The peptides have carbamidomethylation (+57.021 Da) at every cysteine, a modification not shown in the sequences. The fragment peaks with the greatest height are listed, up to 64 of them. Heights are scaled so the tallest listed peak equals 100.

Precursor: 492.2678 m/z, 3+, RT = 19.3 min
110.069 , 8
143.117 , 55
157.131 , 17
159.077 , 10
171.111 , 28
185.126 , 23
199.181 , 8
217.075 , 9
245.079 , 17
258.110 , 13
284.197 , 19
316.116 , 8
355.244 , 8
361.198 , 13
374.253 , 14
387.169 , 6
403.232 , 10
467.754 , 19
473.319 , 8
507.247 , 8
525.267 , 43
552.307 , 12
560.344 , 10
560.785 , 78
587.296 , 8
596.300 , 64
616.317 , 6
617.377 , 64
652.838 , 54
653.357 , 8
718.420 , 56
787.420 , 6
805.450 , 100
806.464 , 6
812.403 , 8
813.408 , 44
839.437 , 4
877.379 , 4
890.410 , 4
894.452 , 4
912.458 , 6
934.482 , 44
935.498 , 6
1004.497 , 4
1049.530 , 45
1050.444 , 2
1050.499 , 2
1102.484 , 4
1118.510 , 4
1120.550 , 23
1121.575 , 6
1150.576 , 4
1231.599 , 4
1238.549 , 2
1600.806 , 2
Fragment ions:
y(3): 374.25
y(4): 473.32
y(5): 560.34
y(6): 617.38
y(7): 718.42
y(8): 805.45
y(8) 2+: 403.23
y(9): 934.48
y(9) 2+: 467.75
y(10): 1049.53
y(10) 2+: 525.27
y(11): 1120.55
y(11) 2+: 560.79
y(12) 2+: 596.30
y(13) 2+: 652.84
b(2): 171.11
b(3): 284.20
y(12)-H2O 2+: 587.30
a(2): 143.12
internal-TG: 159.08
internal-LA: 185.13
internal-DE: 245.08
internal-AAD: 258.11
internal-ADE: 316.12
Best candidate: GILAADESTGSVAKR
ID confidence: 0.99
Mods: none | Elemental formula: C61H107N19O23 | Calculated monoisotopic mass: 1473.7787 Da | Bond coverage: 11 of 14 | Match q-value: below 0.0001 | Neutral mass: 1473.782 Da | Order not fixed by the main ion series: G1-I2, A13-R15

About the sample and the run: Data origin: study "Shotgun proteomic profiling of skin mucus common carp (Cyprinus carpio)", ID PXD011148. Sampled organism(s): Cyprinus carpio. enzyme=trypsin. Source instrument: TripleTOF 5600.